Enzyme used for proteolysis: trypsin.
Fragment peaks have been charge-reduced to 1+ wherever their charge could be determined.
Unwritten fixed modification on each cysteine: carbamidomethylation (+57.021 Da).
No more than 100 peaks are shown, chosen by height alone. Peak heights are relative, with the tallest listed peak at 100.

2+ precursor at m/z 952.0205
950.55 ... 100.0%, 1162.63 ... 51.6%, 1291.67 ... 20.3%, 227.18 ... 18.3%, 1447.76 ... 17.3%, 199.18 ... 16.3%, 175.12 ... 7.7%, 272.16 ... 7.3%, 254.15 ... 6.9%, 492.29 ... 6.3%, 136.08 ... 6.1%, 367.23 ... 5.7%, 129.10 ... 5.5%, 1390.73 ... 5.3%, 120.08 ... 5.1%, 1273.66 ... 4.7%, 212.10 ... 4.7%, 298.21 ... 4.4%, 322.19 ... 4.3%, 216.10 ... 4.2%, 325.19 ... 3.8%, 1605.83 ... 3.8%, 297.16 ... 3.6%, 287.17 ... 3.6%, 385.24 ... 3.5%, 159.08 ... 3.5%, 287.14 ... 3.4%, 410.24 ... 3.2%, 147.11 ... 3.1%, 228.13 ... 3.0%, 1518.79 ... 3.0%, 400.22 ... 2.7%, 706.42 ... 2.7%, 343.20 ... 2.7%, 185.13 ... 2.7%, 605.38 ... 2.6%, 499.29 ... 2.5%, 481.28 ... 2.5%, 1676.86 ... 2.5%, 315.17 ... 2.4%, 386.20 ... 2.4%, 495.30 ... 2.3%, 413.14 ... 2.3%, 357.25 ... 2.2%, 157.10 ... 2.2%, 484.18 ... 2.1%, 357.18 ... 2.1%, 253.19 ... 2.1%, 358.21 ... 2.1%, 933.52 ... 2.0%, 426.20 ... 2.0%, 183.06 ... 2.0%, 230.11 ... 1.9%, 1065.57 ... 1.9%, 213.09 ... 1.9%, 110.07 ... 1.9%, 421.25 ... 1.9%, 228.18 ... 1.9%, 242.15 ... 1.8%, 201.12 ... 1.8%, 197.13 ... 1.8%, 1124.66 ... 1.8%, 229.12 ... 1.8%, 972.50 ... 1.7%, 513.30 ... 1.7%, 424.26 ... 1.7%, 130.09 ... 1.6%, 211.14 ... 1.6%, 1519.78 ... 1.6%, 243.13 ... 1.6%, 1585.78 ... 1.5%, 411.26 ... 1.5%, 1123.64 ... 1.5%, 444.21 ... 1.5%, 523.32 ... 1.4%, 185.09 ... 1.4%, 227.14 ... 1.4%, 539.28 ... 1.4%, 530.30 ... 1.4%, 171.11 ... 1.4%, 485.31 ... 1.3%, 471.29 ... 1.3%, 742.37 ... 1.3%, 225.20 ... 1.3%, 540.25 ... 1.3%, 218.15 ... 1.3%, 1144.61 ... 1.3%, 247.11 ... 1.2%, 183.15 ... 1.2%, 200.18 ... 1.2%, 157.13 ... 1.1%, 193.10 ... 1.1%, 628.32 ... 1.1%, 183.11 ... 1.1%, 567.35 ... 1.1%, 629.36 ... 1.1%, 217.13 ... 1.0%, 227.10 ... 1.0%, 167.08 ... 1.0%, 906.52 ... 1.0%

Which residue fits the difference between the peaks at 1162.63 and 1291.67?
A difference of 129.04 is observed; it matches glutamate (E), residue mass 129.04.

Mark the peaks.
120.08,immonium F
129.10,int. GV-CO
157.10,int. GV
157.13,int. LA-CO
159.08,int. AS
171.11,int. AV
175.12,y1
185.09,int. PD-CO
185.13,int. LA
199.18,a2
200.18,a2 isotope
201.12,int. VE-CO
212.10,int. ASA-H2O
213.09,int. PD
216.10,int. SAG
227.10,int. EP
227.18,b2
228.13,int. AGV
228.18,b2 isotope
229.12,int. VE
230.11,int. ASA
254.15,int. LAS-H2O
272.16,int. LAS
287.14,int. ASAG
298.21,b3
315.17,int. SAGV
322.19,y2
343.20,int. LASA
357.25,a4
367.23,b4-H2O
385.24,b4
421.25,y3
485.31,a6
492.29,y4
495.30,b6-H2O
513.30,b6
530.30,int. PFTIA
605.38,y5
629.36,int. PFTIAV
706.42,y6
933.52,y8-NH3
1065.57,y9
1144.61,y10-H2O
1162.63,y10
1273.66,y11-H2O
1291.67,y11
1390.73,y12
1447.76,y13
1518.79,y14
1605.83,y15
1676.86,y16

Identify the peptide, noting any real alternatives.
LLASAGVEPDPFTIAVFR (high, 99%)

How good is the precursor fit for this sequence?
The calculated m/z comes out at 952.0198, for an error of +0.7 ppm.

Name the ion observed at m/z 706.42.
m/z 706.42: y6, the last 6 residues (TIAVFR), charge 1+.

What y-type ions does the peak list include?
y1, y2, y3, y4, y5, y6, y9, y10, y11, y12, y13, y14, y15 and y16.

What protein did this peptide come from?
SFRICE_020427 (SFRICE_020427, A0A2H1WH17, Spodoptera frugiperda), residues 824 to 841 (other genes whose proteins hold it: 1).